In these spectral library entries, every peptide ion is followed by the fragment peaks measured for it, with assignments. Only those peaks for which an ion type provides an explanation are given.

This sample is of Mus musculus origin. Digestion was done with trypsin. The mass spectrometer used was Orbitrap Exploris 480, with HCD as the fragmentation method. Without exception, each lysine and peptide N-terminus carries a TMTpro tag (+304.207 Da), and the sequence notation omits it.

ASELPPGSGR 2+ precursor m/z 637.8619
158.094, 21 <y(1)-NH3>
175.120, 86 <y(1)>
305.217, 36 <whole tag>
376.255, 25 <b(1)>
463.288, 19 <b(2)>
473.249, 19 <y(5)>
553.278, 97 <y(6)-NH3>
564.335, 13 <a(3)>
570.304, 95 <y(6)>
592.331, 100 <b(3)>
628.857, 13 <parent-H2O++>
683.388, 61 <y(7)>
705.416, 95 <b(4)>
899.466, 16 <y(9)>
Match confidence: 0.99

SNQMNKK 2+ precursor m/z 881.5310
305.215, 100 <whole tag>
392.248, 56 <b(1)>
451.322, 86 <y(1)>
506.292, 52 <b(2)>
606.356, 38 <a(3)>
634.349, 68 <b(3)>
737.397, 25 <a(4)>
765.390, 69 <b(4)>
873.020, 56 <parent-NH3++>
879.435, 73 <b(5)>
883.627, 59 <y(2)>
997.671, 75 <y(3)>
1128.711, 57 <y(4)>
1311.743, 47 <b(6)>
1370.813, 34 <y(6)>
Match confidence: 0.99

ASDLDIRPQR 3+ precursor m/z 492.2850
158.093, 3 <y(1)-NH3>
175.120, 21 <y(1)>
200.620, 3 <y(3)++>
201.125, 2 <internal DL-CO>
226.120, 2 <internal PQ>
229.120, 2 <internal DL>
270.194, 5 <internal IR>
305.216, 7 <whole tag>
326.700, 4 <y(5)-NH3++>
335.214, 100 <y(5)++>
376.254, 5 <b(1)>
383.207, 7 <y(3)-NH3>
392.728, 2 <y(6)++>
400.233, 30 <y(3)>
449.270, 12 <y(7)++>
463.287, 3 <b(2)>
495.307, 4 <internal IRPQ>
539.308, 9 <y(4)-NH3>
578.315, 20 <b(3)>
652.392, 10 <y(5)-NH3>
669.419, 8 <y(5)>
691.400, 3 <b(4)>
767.421, 7 <y(6)-NH3>
806.427, 18 <b(5)>
880.506, 2 <y(7)-NH3>
897.535, 2 <y(7)>
995.534, 3 <y(8)-NH3>
1082.568, 6 <y(9)-NH3>
Match confidence: 0.99